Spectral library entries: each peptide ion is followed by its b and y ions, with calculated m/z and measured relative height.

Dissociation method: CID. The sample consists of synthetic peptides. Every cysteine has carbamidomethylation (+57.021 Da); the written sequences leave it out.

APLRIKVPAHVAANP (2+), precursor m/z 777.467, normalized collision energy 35
230.114/1 = y2
282.181/1 = b3
301.151/1 = y3
340.180/1 = y7++
372.188/1 = y4
438.240/1 = y9++
438.282/1 = b4
438.295/1 = b8++
471.256/1 = y5
502.288/1 = y10++
542.343/2 = b10++
551.366/1 = b5
591.877/10 = b11++
608.315/1 = y6
627.396/7 = b12++
662.914/20 = b13++
679.352/6 = y7
679.461/6 = b6
693.422/1 = y13++
719.936/100 = b14++
778.530/1 = b7
875.473/3 = y9
875.583/3 = b8
946.620/2 = b9
1003.568/1 = y10
1083.679/3 = b10
1116.652/1 = y11
1182.747/2 = b11
1253.784/1 = b12
1272.754/1 = y12
1324.821/1 = b13
1385.838/1 = y13
1438.864/1 = b14

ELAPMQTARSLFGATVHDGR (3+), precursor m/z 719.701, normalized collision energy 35
232.140/11 = y2
242.617/2 = y4++
243.134/5 = b2
292.151/1 = y5++
314.171/2 = b3
342.675/6 = y6++
347.167/5 = y3
378.193/4 = y7++
406.704/5 = y8++
411.224/1 = b4
480.238/13 = y9++
484.226/21 = y4
499.758/1 = b9++
542.264/2 = b5
543.274/3 = b10++
580.296/2 = y11++
583.295/14 = y5
599.816/7 = b11++
658.347/6 = y12++
670.323/6 = b6
673.350/6 = b12++
684.342/16 = y6
693.865/10 = y13++
737.380/3 = b14++
744.389/12 = y14++
755.379/6 = y7
771.371/2 = b7
787.903/3 = b15++
812.401/24 = y8
837.438/2 = b16++
842.408/4 = b8
873.939/8 = y16++
905.967/8 = b17++
922.465/100 = y17++
957.984/35 = y18++
959.469/30 = y9
963.481/28 = b18++
998.509/1 = b9
1014.526/4 = y19++
1072.553/1 = y10
1085.541/2 = b10
1159.585/1 = y11
1198.625/3 = b11
1345.693/2 = b12
1386.724/1 = y13
1402.715/1 = b13
1473.752/1 = b14
1487.771/1 = y14
1574.800/1 = b15
1673.868/1 = b16

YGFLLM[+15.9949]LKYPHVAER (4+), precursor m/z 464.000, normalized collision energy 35
175.119/1 = y1
188.103/1 = y3++
221.092/6 = b2
237.637/1 = y4++
304.162/1 = y2
306.167/1 = y5++
333.851/1 = y8+++
354.693/1 = y6++
368.160/3 = b3
371.545/1 = y9+++
375.199/3 = y3
420.557/3 = y10+++
436.225/6 = y7++
458.252/7 = y11+++
474.267/5 = y4
481.245/1 = b4
491.775/1 = b8++
493.600/1 = b12+++
495.946/21 = y12+++
500.272/3 = y8++
517.279/1 = b13+++
544.969/76 = y13+++
556.814/5 = y9++
560.294/1 = b14+++
563.976/100 = y14+++
573.307/1 = b9++
594.329/1 = b5
611.326/1 = y5
621.833/1 = b10++
630.332/4 = y10++
686.874/3 = y11++
690.363/2 = b11++
708.379/1 = y6
739.897/1 = b12++
741.364/1 = b6
743.416/1 = y12++
775.415/1 = b13++
845.461/1 = y14++
854.448/1 = b7
871.442/1 = y7
982.543/1 = b8
999.537/1 = y8
1145.606/1 = b9

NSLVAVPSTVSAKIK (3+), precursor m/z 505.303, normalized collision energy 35
147.113/1 = y1
202.082/10 = b2
230.168/1 = y4++
260.197/1 = y2
273.684/1 = y5++
315.166/24 = b3
323.218/1 = y6++
373.742/1 = y7++
388.292/1 = y3
414.235/15 = b4
417.258/2 = y8++
459.329/2 = y4
465.785/12 = y9++
485.272/4 = b5
515.319/6 = y10++
546.361/3 = y5
550.837/100 = y11++
584.340/1 = b6
600.372/79 = y12++
627.856/1 = b13++
645.429/2 = y6
656.914/51 = y13++
681.393/1 = b7
684.398/11 = b14++
700.430/9 = y14++
746.477/1 = y7
768.425/1 = b8
833.509/1 = y8
869.473/1 = b9
930.562/2 = y9
968.541/1 = b10
1029.630/1 = y10
1100.667/1 = y11
1126.610/1 = b12

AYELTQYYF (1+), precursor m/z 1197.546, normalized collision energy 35
364.150/2 = b3
477.234/4 = b4
492.213/1 = y3
578.282/8 = b5
620.271/10 = y4
706.341/22 = b6
721.319/7 = y5
834.403/16 = y6
869.404/94 = b7
963.446/4 = y7
1032.467/100 = b8

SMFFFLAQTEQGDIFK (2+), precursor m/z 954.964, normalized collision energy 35
294.181/10 = y2
366.148/5 = b3
407.265/10 = y3
469.235/1 = y8++
513.217/6 = b4
522.292/14 = y4
533.264/2 = y9++
579.314/39 = y5
625.325/5 = y11++
660.285/12 = b5
698.859/3 = y12++
707.372/35 = y6
772.393/9 = y13++
773.369/26 = b6
836.415/47 = y7
844.406/31 = b7
845.927/21 = y14++
911.448/5 = y15++
937.463/100 = y8
972.465/12 = b8
1065.521/61 = y9
1073.512/24 = b9
1136.558/97 = y10
1202.555/15 = b10
1249.642/40 = y11
1330.614/21 = b11
1387.635/12 = b12
1396.711/23 = y12
1502.662/14 = b13
1543.779/5 = y13
1615.746/21 = b14
1690.848/1 = y14
1762.815/12 = b15

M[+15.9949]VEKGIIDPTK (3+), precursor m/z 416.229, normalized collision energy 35
147.113/3 = y1
173.110/4 = y3++
230.624/7 = y4++
247.111/8 = b2
248.160/3 = y2
252.628/1 = b4++
281.139/1 = b5++
287.166/29 = y5++
337.681/12 = b6++
343.708/3 = y6++
345.213/100 = y3
372.219/3 = y7++
376.154/3 = b3
394.223/18 = b7++
436.266/6 = y8++
451.736/49 = b8++
460.240/49 = y4
500.263/1 = b9++
500.787/46 = y9++
504.249/3 = b4
550.322/14 = y10++
550.786/12 = b10++
561.270/13 = b5
573.324/62 = y5
674.354/34 = b6
686.408/1 = y6
743.430/3 = y7
787.438/2 = b7
871.525/1 = y8
902.465/1 = b8
1000.567/1 = y9